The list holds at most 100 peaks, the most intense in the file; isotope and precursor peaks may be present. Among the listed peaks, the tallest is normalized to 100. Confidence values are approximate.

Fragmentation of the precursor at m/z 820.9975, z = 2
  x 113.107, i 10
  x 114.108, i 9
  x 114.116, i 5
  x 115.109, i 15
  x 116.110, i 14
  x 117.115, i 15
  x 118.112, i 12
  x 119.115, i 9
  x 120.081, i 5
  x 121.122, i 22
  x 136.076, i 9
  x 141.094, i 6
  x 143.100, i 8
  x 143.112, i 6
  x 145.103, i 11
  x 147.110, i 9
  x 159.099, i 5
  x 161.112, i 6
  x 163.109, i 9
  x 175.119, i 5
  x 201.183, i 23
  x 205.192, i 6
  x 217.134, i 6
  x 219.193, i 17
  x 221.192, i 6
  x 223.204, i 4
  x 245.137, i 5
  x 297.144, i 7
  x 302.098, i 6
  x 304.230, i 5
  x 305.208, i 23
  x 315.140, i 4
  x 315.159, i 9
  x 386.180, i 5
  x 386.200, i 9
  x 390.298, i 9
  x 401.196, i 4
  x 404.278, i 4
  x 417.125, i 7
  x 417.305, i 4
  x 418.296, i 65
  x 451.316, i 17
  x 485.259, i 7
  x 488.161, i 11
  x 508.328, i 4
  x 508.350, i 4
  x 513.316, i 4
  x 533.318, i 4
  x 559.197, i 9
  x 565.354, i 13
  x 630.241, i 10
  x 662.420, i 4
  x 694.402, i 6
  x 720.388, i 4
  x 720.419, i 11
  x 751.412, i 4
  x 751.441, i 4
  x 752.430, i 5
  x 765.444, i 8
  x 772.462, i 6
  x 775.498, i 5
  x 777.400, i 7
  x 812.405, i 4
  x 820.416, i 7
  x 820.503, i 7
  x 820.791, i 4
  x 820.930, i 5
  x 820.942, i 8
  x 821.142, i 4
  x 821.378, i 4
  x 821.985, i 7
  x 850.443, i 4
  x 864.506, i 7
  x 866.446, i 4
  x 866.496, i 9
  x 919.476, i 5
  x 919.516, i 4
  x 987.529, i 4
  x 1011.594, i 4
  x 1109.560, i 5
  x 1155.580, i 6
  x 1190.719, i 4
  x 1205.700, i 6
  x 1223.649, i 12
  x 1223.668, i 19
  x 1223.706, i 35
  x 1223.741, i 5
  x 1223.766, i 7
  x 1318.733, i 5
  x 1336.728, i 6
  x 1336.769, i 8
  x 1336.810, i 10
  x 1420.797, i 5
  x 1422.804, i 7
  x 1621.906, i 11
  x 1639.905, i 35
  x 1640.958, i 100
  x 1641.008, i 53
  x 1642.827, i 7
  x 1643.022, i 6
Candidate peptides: {"[iTRAQ8plex]-LPFITAENK[iTRAQ8plex]": "99%"}
Mods: an iTRAQ 8-plex tag on the N-terminus and an iTRAQ 8-plex tag on K9
Formula: C62[13C]14H125N17[15N]2O20
Precursor error: +2.8 ppm
Explained intensity: 29%
Backbone bonds with an ion: 7 of 8
Protein match: fumarate hydratase (Ahy_A01g003267, A0A445ESJ9)
Residues: 289-297
Residues whose order the peaks leave open: P2-F3
Ion assignments:
ion	m/z
reporter ion	113.107
reporter ion	114.108
reporter ion	114.116
reporter ion	115.109
reporter ion	116.110
reporter ion	117.115
reporter ion	118.112
reporter ion	119.115
reporter ion	121.122
a1	390.298
b1	418.296
y1	451.316
y2	565.354
b3	662.420
y3	694.402
y4	765.444
b4	775.498
y5	866.496
y8-H2O	1205.700
y8	1223.706

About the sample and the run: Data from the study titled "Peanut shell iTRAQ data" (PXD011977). Source organism: Arachis hypogaea. Recorded for this sample: run type: fraction series; material: shell; extract: high-pH reversed-phase peptide fraction; itraq channels: mixed treatment conditions. Digestion was done with trypsin. These spectra were measured on TripleTOF 5600.